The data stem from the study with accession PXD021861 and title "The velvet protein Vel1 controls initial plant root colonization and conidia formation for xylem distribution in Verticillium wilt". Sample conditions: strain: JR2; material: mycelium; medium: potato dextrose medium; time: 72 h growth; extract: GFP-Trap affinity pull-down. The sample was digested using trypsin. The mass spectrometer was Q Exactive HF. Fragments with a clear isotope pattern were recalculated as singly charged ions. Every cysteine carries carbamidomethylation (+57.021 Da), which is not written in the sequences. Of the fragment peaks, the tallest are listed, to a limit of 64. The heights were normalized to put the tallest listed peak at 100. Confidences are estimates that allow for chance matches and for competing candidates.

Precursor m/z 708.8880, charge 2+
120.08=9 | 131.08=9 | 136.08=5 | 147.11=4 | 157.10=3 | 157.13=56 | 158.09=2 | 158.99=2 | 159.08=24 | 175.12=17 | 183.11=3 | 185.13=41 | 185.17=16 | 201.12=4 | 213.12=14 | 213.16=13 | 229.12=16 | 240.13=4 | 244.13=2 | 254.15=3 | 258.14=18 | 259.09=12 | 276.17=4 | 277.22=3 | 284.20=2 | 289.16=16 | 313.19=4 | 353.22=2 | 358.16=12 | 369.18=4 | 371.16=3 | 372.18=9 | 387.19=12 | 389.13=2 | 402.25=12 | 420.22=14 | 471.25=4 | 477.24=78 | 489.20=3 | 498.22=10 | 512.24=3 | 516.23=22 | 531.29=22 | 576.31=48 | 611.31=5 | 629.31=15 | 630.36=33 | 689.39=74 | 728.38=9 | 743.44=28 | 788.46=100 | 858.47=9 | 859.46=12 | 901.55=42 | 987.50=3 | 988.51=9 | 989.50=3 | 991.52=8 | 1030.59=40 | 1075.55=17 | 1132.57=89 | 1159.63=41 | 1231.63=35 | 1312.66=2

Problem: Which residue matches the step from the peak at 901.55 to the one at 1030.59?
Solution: Measured gap 129.04 versus residue mass 129.04: a match to glutamate (E).

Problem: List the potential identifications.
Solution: SAVEEIVLVGGSTR, probability 0.99

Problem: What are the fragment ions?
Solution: {"a2": 131.08, "int(VG)": 157.10, "y1-NH3": 158.09, "b2": 159.08, "y1": 175.12, "int(IV-CO)": 185.17, "int(VE-CO)": 201.12, "int(IV)": 213.16, "int(VE)": 229.12, "b3-H2O": 240.13, "b3": 258.14, "int(EE)": 259.09, "y2": 276.17, "int(VEE)": 358.16, "b4-H2O": 369.18, "int(EEI)": 372.18, "b4": 387.19, "y4": 420.22, "int(VEEI)": 471.25, "y5": 477.24, "b5-H2O": 498.22, "b5": 516.23, "y6": 576.31, "b6-H2O": 611.31, "b6": 629.31, "y7": 689.39, "b7": 728.38, "y8": 788.46, "y9": 901.55, "y10": 1030.59, "y11": 1159.63}

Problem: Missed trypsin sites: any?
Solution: No site was missed.

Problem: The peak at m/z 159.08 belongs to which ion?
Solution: m/z 159.08: b2, the first 2 residues (SA), charge 1+.

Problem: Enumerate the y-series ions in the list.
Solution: y1, y2, y4, y5, y6, y7, y8, y9, y10 and y11.